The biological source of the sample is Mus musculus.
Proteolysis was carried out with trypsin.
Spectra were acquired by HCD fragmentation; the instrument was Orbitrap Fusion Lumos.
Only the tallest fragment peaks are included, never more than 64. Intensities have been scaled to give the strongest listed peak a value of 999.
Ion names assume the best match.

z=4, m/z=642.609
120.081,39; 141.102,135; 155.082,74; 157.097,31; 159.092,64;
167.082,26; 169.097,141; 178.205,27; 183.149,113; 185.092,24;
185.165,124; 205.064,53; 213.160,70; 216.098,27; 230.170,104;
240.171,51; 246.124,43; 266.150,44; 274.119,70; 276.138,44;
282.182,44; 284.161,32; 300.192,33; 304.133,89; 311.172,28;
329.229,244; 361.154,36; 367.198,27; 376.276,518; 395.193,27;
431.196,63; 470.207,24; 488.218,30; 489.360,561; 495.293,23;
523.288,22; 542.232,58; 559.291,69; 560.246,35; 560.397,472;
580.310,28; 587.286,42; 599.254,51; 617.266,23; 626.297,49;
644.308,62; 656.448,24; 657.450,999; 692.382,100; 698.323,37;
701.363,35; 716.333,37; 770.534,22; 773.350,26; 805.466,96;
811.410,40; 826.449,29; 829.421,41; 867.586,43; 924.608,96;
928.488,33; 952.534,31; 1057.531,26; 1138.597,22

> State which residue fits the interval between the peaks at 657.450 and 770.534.
Here the gap is 113.084, a match for leucine or isoleucine (L/I) with its residue mass of 113.084.

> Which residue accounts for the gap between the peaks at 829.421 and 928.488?
A difference of 99.067 is observed; it matches valine (V), residue mass 99.068.

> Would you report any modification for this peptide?
Yes, the peptide carries oxidation on M14 and a TMT 6/10/11-plex tag on K23.

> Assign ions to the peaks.
int(PA-CO)	141.102
int(GP)	155.082
int(GV)	157.097
Imm-W	159.092
int(PS-H2O)	167.082
int(PA)	169.097
int(PS)	185.092
a2+	185.165
int(M(+15.99)G)	205.064
b2+	213.160
int(SQ)	216.098
whole tag	230.170
int(SW-CO)	246.124
int(PSV-H2O)	266.150
int(SW)	274.119
b3-H2O+	282.182
int(PSV)	284.161
b3+	300.192
int(VM(+15.99)G)	304.133
int(GVGP)	311.172
y4++	329.229
int(SWS)	361.154
y1+	376.276
int(PSVM(+15.99))	431.196
int(PSVM(+15.99)G)	488.218
y2+	489.360
y3+	560.397
int(PSVM(+15.99)GV)	587.286
y4+	657.450
b6+	701.363
y5+	770.534
b8-H2O+	811.410
b8+	829.421
y6+	867.586
y7+	924.608
b9+	928.488
b10+	1057.531

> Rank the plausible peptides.
IVSWSQAGVEPSVM(+15.99)GVGPIPAIK(+229.16)
Chance of being right: 95%

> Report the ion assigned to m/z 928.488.
The m/z 928.488 peak is b9+, meaning the first 9 residues (IVSWSQAGV), charge 1+.

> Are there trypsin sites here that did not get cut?
None present.